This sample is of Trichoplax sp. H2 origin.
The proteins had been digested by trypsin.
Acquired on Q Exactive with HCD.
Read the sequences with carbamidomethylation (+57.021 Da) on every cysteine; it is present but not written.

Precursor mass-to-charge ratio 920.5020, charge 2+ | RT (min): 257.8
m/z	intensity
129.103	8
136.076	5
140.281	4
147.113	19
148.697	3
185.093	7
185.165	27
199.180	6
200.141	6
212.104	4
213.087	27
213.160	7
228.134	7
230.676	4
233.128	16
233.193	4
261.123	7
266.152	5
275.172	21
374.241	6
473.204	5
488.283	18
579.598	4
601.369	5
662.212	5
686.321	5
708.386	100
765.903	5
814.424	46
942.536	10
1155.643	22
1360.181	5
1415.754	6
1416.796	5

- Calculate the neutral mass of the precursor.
  1838.989 Da, the result of (m/z minus 1.00728) times 2.

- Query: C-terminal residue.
  Lysine, i.e. K.

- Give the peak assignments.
  147.113: y(1)
275.172: y(2)
374.241: y(3)
488.283: y(4)
601.369: y(5)
942.536: y(8)
1155.643: y(11)
1415.754: y(13)
708.386: y(13)++
765.903: y(14)++
814.424: y(15)++
213.160: b(2)
129.103: y(1)-H2O
185.165: a(2)
185.093: int. PD-CO
200.141: int. NI-CO
213.087: int. PD
228.134: int. NI
233.128: int. PY-CO
261.123: int. PY
473.204: int. PDPY
136.076: imm. Y

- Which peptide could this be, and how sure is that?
  VIPDPYGGVNNILNVQK
Posterior probability: 99%

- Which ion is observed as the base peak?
  mz=708.386; ion=y(13)++; description=the last 13 residues (PYGGVNNILNVQK), charge 2+